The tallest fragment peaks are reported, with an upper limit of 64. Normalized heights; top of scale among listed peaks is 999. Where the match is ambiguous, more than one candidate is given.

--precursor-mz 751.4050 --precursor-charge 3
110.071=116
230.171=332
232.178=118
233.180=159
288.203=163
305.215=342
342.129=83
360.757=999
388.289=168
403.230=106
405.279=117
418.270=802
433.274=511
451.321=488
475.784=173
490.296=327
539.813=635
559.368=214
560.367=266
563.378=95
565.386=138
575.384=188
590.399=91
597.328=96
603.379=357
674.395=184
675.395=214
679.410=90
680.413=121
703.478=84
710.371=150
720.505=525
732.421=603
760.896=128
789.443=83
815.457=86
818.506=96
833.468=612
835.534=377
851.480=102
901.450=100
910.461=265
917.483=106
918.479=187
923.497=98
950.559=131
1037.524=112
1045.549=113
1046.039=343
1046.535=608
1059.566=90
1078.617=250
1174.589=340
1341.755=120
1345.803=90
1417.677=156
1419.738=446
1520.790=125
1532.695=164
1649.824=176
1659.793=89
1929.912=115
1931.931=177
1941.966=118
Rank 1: (+304.21)-QGIETPEDQN(+0.98)DLRK(+304.21), probability 0.99
Elemental formula: C83[13C]14H160N22[15N]4O34 | Precursor error: -0.4 ppm | Source protein: Splicing factor 1 (SF1, Q15637) | Position in protein: 228-241 | Organism: Homo sapiens | Residues the ladder does not order: P6-E7, L12-R13
Ions assigned: y3++ at 360.757; y4++ at 418.270; y6++ at 539.813; b5 at 833.468; b4 at 732.421; y3 at 720.505; b1 at 433.274; y1 at 451.321; y9 at 1419.738; y4 at 835.534; b3 at 603.379; whole tag at 305.215; b8 at 1174.589; b2 at 490.296; y13++ at 910.461; y6 at 1078.617; a3 at 575.384; y11 at 1649.824; y5++ at 475.784; b11 at 1532.695; b10 at 1417.677; y9++ at 710.371; y5 at 950.559; y10++ at 760.896; y10 at 1520.790; a1 at 405.279; b13++ at 901.450; y7++ at 597.328; y4-NH3 at 818.506; y2-NH3 at 590.399; b7 at 1059.566; b5-H2O at 815.457; y3-NH3 at 703.478; int(PED) at 342.129

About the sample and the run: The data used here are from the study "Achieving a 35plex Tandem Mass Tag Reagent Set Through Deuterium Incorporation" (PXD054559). Species: Homo sapiens. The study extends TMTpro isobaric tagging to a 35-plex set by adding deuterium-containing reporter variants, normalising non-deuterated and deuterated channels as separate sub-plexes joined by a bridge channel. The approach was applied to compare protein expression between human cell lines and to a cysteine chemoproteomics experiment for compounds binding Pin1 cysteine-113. Recorded for this sample: material: cells. Proteolytic enzyme: trypsin. Tandem mass spectra were obtained by HCD.